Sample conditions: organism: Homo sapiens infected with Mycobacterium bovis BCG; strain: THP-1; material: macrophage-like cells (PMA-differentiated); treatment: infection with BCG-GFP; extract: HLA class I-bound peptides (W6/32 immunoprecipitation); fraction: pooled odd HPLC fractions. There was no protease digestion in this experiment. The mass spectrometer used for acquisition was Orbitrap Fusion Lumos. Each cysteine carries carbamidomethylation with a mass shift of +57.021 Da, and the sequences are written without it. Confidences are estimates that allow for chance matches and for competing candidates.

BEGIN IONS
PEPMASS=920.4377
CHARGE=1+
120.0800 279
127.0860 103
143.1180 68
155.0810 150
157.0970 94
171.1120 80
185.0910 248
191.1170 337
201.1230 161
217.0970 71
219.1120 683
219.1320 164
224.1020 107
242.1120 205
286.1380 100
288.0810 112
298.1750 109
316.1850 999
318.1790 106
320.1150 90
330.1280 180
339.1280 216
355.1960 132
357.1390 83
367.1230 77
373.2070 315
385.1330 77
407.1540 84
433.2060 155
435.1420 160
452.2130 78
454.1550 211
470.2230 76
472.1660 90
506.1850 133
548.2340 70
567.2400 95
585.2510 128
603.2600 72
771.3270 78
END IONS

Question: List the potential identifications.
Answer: FAVDDGPSL
ID confidence: fairly confident
Alternative assignments: FAVDDGPTV, doubtful
The fragments do not clearly separate these candidates.

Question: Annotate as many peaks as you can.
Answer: 316.19 y3, 219.11 b2, 191.12 a2, 373.21 y4, 120.08 imm(F), 185.09 int. PS, 242.11 int. GPS, 330.13 int. VDD, 219.13 y2, 201.12 y2-H2O, 433.21 b4, 155.08 int. GP, 355.20 y4-H2O, 585.25 y6-H2O, 288.08 int. DDG, 298.18 y3-H2O, 224.10 int. GPS-H2O, 318.18 b3, 127.09 int. GP-CO, 286.14 int. AVD, 157.10 int. PS-CO, 357.14 int. DGPS, 171.11 int. AV, 771.33 b8-H2O, 385.13 int. DDGP, 470.22 y5-H2O, 603.26 y6, 548.23 b5, 143.12 int. AV-CO

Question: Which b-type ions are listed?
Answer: b2, b3, b4 and b5.